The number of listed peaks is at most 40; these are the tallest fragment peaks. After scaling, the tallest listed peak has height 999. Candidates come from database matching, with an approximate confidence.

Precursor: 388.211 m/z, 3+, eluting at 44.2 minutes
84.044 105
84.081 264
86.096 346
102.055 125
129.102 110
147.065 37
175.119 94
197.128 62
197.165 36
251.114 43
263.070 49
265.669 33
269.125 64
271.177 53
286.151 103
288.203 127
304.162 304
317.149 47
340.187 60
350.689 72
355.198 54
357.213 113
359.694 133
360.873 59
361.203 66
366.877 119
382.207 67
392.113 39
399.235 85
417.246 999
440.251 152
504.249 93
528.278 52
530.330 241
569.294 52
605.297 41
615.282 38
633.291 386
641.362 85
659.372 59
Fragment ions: {"y2": 288.203, "y3": 417.246, "y4": 530.330, "y4(2+)": 265.669, "y5": 659.372, "b3": 357.213, "b4": 504.249, "b5": 633.291, "b5(2+)": 317.149, "y2-NH3": 271.177, "y3-H2O": 399.235, "y5-H2O": 641.362, "b3-NH3": 340.187, "b4-CH4SO": 440.251, "b5-CH4SO": 569.294, "b5-H2O": 615.282, "a5": 605.297, "precursor-CH4SO(3+)": 366.877, "precursor-H2O(3+)": 382.207, "int. DM(ox)": 263.070, "int. ER": 286.151, "int. DM(ox)E": 392.113, "int. EIER": 528.278, "E-H2O immonium": 84.044, "K-NH3 immonium": 84.081, "L/I immonium": 86.096, "E immonium": 102.055}
Top hit: KLDM(ox)EIERI [0.99]
Calculated monoisotopic mass: 1161.6064 Da | Explained intensity: 78% | Bonds covered: 5 of 8 | Protein's organism: Homo sapiens | Neutral mass: 1161.611 Da

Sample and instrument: The sample under study is from Homo sapiens. Sample details: run type: fraction series; strain: SK-N-MC expressing HLA-A*02:01; material: cells; health: Ewing sarcoma; treatment: interferon gamma; dose: 100 IU/mL; time: 24 h; extract: HLA class I peptides (bb7.2 immunoprecipitation); fraction: 2. Digestion enzyme: none used. The peptide ions were fragmented by HCD; the mass spectrometer was Orbitrap Fusion.